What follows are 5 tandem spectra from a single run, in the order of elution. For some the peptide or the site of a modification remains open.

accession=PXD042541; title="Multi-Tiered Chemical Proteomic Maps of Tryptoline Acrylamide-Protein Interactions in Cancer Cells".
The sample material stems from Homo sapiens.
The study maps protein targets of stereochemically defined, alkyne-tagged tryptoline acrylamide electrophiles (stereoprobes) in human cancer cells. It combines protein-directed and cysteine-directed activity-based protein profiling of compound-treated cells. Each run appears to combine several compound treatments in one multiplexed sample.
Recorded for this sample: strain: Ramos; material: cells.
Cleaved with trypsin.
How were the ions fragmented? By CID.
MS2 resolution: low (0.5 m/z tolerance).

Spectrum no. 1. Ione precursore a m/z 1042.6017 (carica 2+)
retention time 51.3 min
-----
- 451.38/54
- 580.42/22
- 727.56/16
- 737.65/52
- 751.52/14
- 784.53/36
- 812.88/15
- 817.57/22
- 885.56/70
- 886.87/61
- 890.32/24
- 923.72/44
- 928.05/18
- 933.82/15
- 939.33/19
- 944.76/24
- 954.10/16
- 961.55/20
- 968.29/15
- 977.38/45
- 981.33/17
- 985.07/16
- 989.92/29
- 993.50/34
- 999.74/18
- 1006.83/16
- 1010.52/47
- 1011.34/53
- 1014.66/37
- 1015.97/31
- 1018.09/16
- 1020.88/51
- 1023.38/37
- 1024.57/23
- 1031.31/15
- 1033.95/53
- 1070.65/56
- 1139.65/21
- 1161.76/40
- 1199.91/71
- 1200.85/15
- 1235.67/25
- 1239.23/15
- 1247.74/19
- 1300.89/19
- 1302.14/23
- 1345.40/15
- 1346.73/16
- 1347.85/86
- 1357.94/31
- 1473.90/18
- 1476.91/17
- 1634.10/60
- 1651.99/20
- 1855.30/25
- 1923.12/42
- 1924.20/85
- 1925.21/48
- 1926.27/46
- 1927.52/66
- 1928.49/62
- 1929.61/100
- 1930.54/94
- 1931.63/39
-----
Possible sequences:
1) (tmtpro)-K(tmtpro)GEFETGFEK(tmtpro), probability 0.99
PTMs: a TMTpro tag on the N-terminus, a TMTpro tag on K1 and a TMTpro tag on K10; Bonds covered: 8 of 9; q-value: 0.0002; Order taken from the database: G2-E3
Explained peaks:
-----
- 451.38/54 (y1)
- 580.42/22 (y2)
- 727.56/16 (y3)
- 737.65/52 (b1)
- 751.52/14 (unknown)
- 784.53/36 (y4)
- 812.88/15 (unknown)
- 817.57/22 (b9²⁺)
- 885.56/70 (y5)
- 886.87/61 (unknown)
- 890.32/24 (unknown)
- 923.72/44 (b3)
- 928.05/18 (unknown)
- 933.82/15 (unknown)
- 939.33/19 (unknown)
- 944.76/24 (unknown)
- 954.10/16 (unknown)
- 961.55/20 (unknown)
- 968.29/15 (unknown)
- 977.38/45 (unknown)
- 981.33/17 (unknown)
- 985.07/16 (unknown)
- 989.92/29 (unknown)
- 993.50/34 (unknown)
- 999.74/18 (unknown)
- 1006.83/16 (unknown)
- 1010.52/47 (unknown)
- 1011.34/53 (unknown)
- 1014.66/37 (y6)
- 1015.97/31 (unknown)
- 1018.09/16 (unknown)
- 1020.88/51 (unknown)
- 1023.38/37 (unknown)
- 1024.57/23 (unknown)
- 1031.31/15 (unknown)
- 1033.95/53 (precursor-H2O²⁺)
- 1070.65/56 (b4)
- 1139.65/21 (unknown)
- 1161.76/40 (y7)
- 1199.91/71 (b5)
- 1200.85/15 (b5 iso1)
- 1235.67/25 (unknown)
- 1239.23/15 (unknown)
- 1247.74/19 (unknown)
- 1300.89/19 (b6)
- 1302.14/23 (unknown)
- 1345.40/15 (unknown)
- 1346.73/16 (unknown)
- 1347.85/86 (y9)
- 1357.94/31 (b7)
- 1473.90/18 (unknown)
- 1476.91/17 (a8)
- 1634.10/60 (b9)
- 1651.99/20 (unknown)
- 1855.30/25 (unknown)
- 1923.12/42 (unknown)
- 1924.20/85 (unknown)
- 1925.21/48 (unknown)
- 1926.27/46 (unknown)
- 1927.52/66 (unknown)
- 1928.49/62 (unknown)
- 1929.61/100 (unknown)
- 1930.54/94 (unknown)
- 1931.63/39 (unknown)
-----

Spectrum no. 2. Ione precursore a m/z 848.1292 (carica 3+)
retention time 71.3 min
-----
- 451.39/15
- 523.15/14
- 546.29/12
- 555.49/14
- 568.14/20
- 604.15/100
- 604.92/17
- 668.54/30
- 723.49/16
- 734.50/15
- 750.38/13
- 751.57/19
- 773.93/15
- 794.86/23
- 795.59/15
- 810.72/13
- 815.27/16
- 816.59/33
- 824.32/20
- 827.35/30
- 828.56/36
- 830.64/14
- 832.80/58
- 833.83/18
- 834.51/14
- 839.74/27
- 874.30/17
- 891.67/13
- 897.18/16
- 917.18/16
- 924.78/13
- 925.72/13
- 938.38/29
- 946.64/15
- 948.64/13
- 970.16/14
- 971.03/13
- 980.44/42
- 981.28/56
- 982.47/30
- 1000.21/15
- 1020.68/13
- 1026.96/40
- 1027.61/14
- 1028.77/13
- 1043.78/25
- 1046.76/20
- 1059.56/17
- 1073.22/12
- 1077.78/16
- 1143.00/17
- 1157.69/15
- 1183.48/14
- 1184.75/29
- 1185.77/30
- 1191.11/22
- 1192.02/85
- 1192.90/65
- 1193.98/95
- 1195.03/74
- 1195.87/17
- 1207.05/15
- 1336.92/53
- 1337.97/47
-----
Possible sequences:
1) (tmtpro)-GEIFPSRDPITTAGQPLPGER, probability 0.90
PTMs: a TMTpro tag on the N-terminus; Bonds covered: 8 of 20; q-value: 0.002; Protein match: Isoform 3 of Ligand-dependent corepressor (LCOR, Q96JN0-3); Protein positions: 925-945; Protein's organism: Homo sapiens; Order taken from the database: G1-E2, P5-D8, P9-T12, A13-G14, P16-E20
Explained peaks:
-----
- 451.39/15 (unknown)
- 523.15/14 (unknown)
- 546.29/12 (unknown)
- 555.49/14 (unknown)
- 568.14/20 (unknown)
- 604.15/100 (b8²⁺)
- 604.92/17 (unknown)
- 668.54/30 (y6)
- 723.49/16 (unknown)
- 734.50/15 (unknown)
- 750.38/13 (unknown)
- 751.57/19 (b4)
- 773.93/15 (unknown)
- 794.86/23 (unknown)
- 795.59/15 (unknown)
- 810.72/13 (unknown)
- 815.27/16 (unknown)
- 816.59/33 (unknown)
- 824.32/20 (unknown)
- 827.35/30 (unknown)
- 828.56/36 (unknown)
- 830.64/14 (b5-H2O)
- 832.80/58 (unknown)
- 833.83/18 (unknown)
- 834.51/14 (unknown)
- 839.74/27 (unknown)
- 874.30/17 (b14²⁺)
- 891.67/13 (unknown)
- 897.18/16 (unknown)
- 917.18/16 (unknown)
- 924.78/13 (y9)
- 925.72/13 (unknown)
- 938.38/29 (b15²⁺)
- 946.64/15 (unknown)
- 948.64/13 (unknown)
- 970.16/14 (y18²⁺)
- 971.03/13 (unknown)
- 980.44/42 (unknown)
- 981.28/56 (unknown)
- 982.47/30 (unknown)
- 1000.21/15 (unknown)
- 1020.68/13 (unknown)
- 1026.96/40 (y19²⁺)
- 1027.61/14 (unknown)
- 1028.77/13 (unknown)
- 1043.78/25 (unknown)
- 1046.76/20 (unknown)
- 1059.56/17 (unknown)
- 1073.22/12 (unknown)
- 1077.78/16 (unknown)
- 1143.00/17 (unknown)
- 1157.69/15 (unknown)
- 1183.48/14 (unknown)
- 1184.75/29 (b20²⁺)
- 1185.77/30 (unknown)
- 1191.11/22 (unknown)
- 1192.02/85 (unknown)
- 1192.90/65 (unknown)
- 1193.98/95 (unknown)
- 1195.03/74 (unknown)
- 1195.87/17 (unknown)
- 1207.05/15 (unknown)
- 1336.92/53 (y13)
- 1337.97/47 (y13 iso1)
-----

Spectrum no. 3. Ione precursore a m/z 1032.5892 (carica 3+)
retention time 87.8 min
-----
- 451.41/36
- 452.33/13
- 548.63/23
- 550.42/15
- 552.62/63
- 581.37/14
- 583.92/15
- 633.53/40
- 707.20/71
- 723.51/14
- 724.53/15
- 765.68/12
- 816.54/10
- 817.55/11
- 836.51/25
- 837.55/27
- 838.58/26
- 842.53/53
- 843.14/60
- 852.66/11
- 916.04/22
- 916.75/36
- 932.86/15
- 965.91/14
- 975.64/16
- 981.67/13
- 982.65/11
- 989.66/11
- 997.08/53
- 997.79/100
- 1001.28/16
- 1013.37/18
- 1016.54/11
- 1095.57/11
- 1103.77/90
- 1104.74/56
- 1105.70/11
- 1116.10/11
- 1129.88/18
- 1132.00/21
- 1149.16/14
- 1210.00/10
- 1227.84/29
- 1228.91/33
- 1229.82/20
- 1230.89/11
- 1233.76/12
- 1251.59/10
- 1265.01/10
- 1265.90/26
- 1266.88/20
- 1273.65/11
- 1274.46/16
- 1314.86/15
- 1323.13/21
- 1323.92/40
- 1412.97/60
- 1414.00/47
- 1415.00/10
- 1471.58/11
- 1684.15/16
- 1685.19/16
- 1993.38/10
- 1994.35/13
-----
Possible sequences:
1) (tmtpro)-K(tmtpro)DGADAVFPGPSLEPPAGSSGVK(tmtpro), probability 0.90
PTMs: a TMTpro tag on the N-terminus, a TMTpro tag on K1 and a TMTpro tag on K23; Bonds covered: 11 of 22; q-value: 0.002; Protein match: Rho GTPase-activating protein 45 (ARHGAP45, Q92619); Protein positions: 35-57; Protein's organism: Homo sapiens; Order taken from the database: K1-D2, G3-D5, P9-G10, P11-L13, P15-A17, G18-G21
Explained peaks:
-----
- 451.41/36 (y1)
- 452.33/13 (y1 iso1)
- 548.63/23 (b5²⁺)
- 550.42/15 (y2)
- 552.62/63 (y9²⁺)
- 581.37/14 (unknown)
- 583.92/15 (b6²⁺)
- 633.53/40 (b7²⁺)
- 707.20/71 (b8²⁺)
- 723.51/14 (unknown)
- 724.53/15 (unknown)
- 765.68/12 (y13²⁺)
- 816.54/10 (unknown)
- 817.55/11 (unknown)
- 836.51/25 (unknown)
- 837.55/27 (unknown)
- 838.58/26 (y6)
- 842.53/53 (y15²⁺)
- 843.14/60 (unknown)
- 852.66/11 (b2)
- 916.04/22 (y16²⁺)
- 916.75/36 (unknown)
- 932.86/15 (b13²⁺)
- 965.91/14 (y17²⁺)
- 975.64/16 (unknown)
- 981.67/13 (unknown)
- 982.65/11 (unknown)
- 989.66/11 (y8-NH3)
- 997.08/53 (b14²⁺)
- 997.79/100 (unknown)
- 1001.28/16 (y18²⁺)
- 1013.37/18 (unknown)
- 1016.54/11 (unknown)
- 1095.57/11 (unknown)
- 1103.77/90 (y9)
- 1104.74/56 (y9 iso1)
- 1105.70/11 (unknown)
- 1116.10/11 (unknown)
- 1129.88/18 (b17²⁺)
- 1132.00/21 (unknown)
- 1149.16/14 (unknown)
- 1210.00/10 (unknown)
- 1227.84/29 (unknown)
- 1228.91/33 (unknown)
- 1229.82/20 (unknown)
- 1230.89/11 (unknown)
- 1233.76/12 (unknown)
- 1251.59/10 (unknown)
- 1265.01/10 (b21-H2O²⁺)
- 1265.90/26 (b7)
- 1266.88/20 (b7 iso1)
- 1273.65/11 (b21²⁺)
- 1274.46/16 (unknown)
- 1314.86/15 (unknown)
- 1323.13/21 (b22²⁺)
- 1323.92/40 (unknown)
- 1412.97/60 (b8)
- 1414.00/47 (b8 iso1)
- 1415.00/10 (unknown)
- 1471.58/11 (unknown)
- 1684.15/16 (y15)
- 1685.19/16 (y15 iso1)
- 1993.38/10 (unknown)
- 1994.35/13 (unknown)
-----

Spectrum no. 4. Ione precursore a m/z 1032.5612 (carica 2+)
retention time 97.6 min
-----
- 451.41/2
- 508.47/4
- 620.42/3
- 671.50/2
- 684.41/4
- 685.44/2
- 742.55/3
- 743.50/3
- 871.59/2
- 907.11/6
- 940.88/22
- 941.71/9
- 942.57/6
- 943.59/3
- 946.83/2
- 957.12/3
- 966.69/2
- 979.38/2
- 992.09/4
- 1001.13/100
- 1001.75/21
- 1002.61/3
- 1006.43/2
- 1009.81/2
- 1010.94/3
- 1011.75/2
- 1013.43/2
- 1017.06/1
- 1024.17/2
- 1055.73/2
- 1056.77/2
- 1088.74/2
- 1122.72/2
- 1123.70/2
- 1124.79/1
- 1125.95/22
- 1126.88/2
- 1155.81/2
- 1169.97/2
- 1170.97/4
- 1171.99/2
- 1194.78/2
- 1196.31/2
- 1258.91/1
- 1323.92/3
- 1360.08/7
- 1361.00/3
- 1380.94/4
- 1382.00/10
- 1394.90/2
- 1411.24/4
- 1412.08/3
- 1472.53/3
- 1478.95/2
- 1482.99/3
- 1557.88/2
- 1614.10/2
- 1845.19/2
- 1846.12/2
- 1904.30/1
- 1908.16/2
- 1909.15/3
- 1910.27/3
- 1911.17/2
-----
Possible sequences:
1) (tmtpro)-M(ox)MTPEVLAEAYGK(tmtpro), probability 0.75
2) (tmtpro)-MM(ox)TPEVLAEAYGK(tmtpro), probability 0.15
The site of the modification is ambiguous.
Protein match: 5'-nucleotidase domain-containing protein 1 (NT5DC1, Q5TFE4); Protein positions: 93-105; Protein's organism: Homo sapiens
Explained peaks, taking the likeliest candidate:
-----
- 451.41/2 (y1)
- 508.47/4 (y2)
- 620.42/3 (unknown)
- 671.50/2 (y3)
- 684.41/4 (b3)
- 685.44/2 (b3 iso1)
- 742.55/3 (y4)
- 743.50/3 (unknown)
- 871.59/2 (y5)
- 907.11/6 (unknown)
- 940.88/22 (unknown)
- 941.71/9 (unknown)
- 942.57/6 (unknown)
- 943.59/3 (unknown)
- 946.83/2 (unknown)
- 957.12/3 (unknown)
- 966.69/2 (unknown)
- 979.38/2 (unknown)
- 992.09/4 (unknown)
- 1001.13/100 (unknown)
- 1001.75/21 (unknown)
- 1002.61/3 (unknown)
- 1006.43/2 (unknown)
- 1009.81/2 (unknown)
- 1010.94/3 (unknown)
- 1011.75/2 (unknown)
- 1013.43/2 (unknown)
- 1017.06/1 (unknown)
- 1024.17/2 (unknown)
- 1055.73/2 (unknown)
- 1056.77/2 (unknown)
- 1088.74/2 (unknown)
- 1122.72/2 (b7)
- 1123.70/2 (unknown)
- 1124.79/1 (unknown)
- 1125.95/22 (unknown)
- 1126.88/2 (unknown)
- 1155.81/2 (unknown)
- 1169.97/2 (unknown)
- 1170.97/4 (unknown)
- 1171.99/2 (unknown)
- 1194.78/2 (unknown)
- 1196.31/2 (unknown)
- 1258.91/1 (unknown)
- 1323.92/3 (unknown)
- 1360.08/7 (unknown)
- 1361.00/3 (unknown)
- 1380.94/4 (y10)
- 1382.00/10 (unknown)
- 1394.90/2 (unknown)
- 1411.24/4 (unknown)
- 1412.08/3 (unknown)
- 1472.53/3 (unknown)
- 1478.95/2 (unknown)
- 1482.99/3 (unknown)
- 1557.88/2 (unknown)
- 1614.10/2 (unknown)
- 1845.19/2 (unknown)
- 1846.12/2 (unknown)
- 1904.30/1 (unknown)
- 1908.16/2 (unknown)
- 1909.15/3 (unknown)
- 1910.27/3 (unknown)
- 1911.17/2 (unknown)
-----

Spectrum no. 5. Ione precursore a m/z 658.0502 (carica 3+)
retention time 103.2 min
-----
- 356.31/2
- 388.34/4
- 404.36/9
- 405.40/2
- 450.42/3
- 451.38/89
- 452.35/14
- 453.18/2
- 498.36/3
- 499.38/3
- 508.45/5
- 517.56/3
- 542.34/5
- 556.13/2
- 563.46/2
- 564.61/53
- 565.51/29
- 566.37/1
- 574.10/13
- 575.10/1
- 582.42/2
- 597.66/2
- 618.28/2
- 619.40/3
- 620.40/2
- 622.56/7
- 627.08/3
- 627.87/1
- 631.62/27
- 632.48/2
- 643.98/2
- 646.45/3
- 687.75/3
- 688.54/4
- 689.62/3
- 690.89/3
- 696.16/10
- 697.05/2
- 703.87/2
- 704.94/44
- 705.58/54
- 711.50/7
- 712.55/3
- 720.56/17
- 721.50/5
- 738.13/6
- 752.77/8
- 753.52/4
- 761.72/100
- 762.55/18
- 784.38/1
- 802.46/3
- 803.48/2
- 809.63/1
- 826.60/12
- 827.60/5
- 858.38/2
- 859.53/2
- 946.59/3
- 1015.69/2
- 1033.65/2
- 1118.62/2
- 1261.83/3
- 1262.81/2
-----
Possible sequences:
1) (tmtpro)-VSQTPESLDFLK(tmtpro), probability 0.99
PTMs: a TMTpro tag on the N-terminus and a TMTpro tag on K12; Bonds covered: 9 of 11; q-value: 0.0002; Protein match: Unconventional myosin-Ie (MYO1E, Q12965); Protein positions: 1008-1019; Protein's organism: Homo sapiens; Order taken from the database: S2-Q3, P5-E6
Explained peaks:
-----
- 356.31/2 (unknown)
- 388.34/4 (unknown)
- 404.36/9 (b1)
- 405.40/2 (b1 iso1)
- 450.42/3 (unknown)
- 451.38/89 (y1)
- 452.35/14 (y1 iso1)
- 453.18/2 (unknown)
- 498.36/3 (unknown)
- 499.38/3 (unknown)
- 508.45/5 (b7-H2O²⁺)
- 517.56/3 (b7²⁺)
- 542.34/5 (unknown)
- 556.13/2 (unknown)
- 563.46/2 (unknown)
- 564.61/53 (y2)
- 565.51/29 (unknown)
- 566.37/1 (unknown)
- 574.10/13 (b8²⁺)
- 575.10/1 (unknown)
- 582.42/2 (unknown)
- 597.66/2 (unknown)
- 618.28/2 (unknown)
- 619.40/3 (b3)
- 620.40/2 (unknown)
- 622.56/7 (unknown)
- 627.08/3 (y8²⁺)
- 627.87/1 (unknown)
- 631.62/27 (b9²⁺)
- 632.48/2 (unknown)
- 643.98/2 (unknown)
- 646.45/3 (unknown)
- 687.75/3 (unknown)
- 688.54/4 (unknown)
- 689.62/3 (unknown)
- 690.89/3 (unknown)
- 696.16/10 (b10-H2O²⁺)
- 697.05/2 (unknown)
- 703.87/2 (unknown)
- 704.94/44 (b10²⁺)
- 705.58/54 (unknown)
- 711.50/7 (y3)
- 712.55/3 (y3 iso1)
- 720.56/17 (b4)
- 721.50/5 (b4 iso1)
- 738.13/6 (unknown)
- 752.77/8 (unknown)
- 753.52/4 (unknown)
- 761.72/100 (b11²⁺)
- 762.55/18 (unknown)
- 784.38/1 (unknown)
- 802.46/3 (unknown)
- 803.48/2 (unknown)
- 809.63/1 (unknown)
- 826.60/12 (y4)
- 827.60/5 (y4 iso1)
- 858.38/2 (unknown)
- 859.53/2 (unknown)
- 946.59/3 (b6)
- 1015.69/2 (unknown)
- 1033.65/2 (b7)
- 1118.62/2 (unknown)
- 1261.83/3 (b9)
- 1262.81/2 (b9 iso1)
-----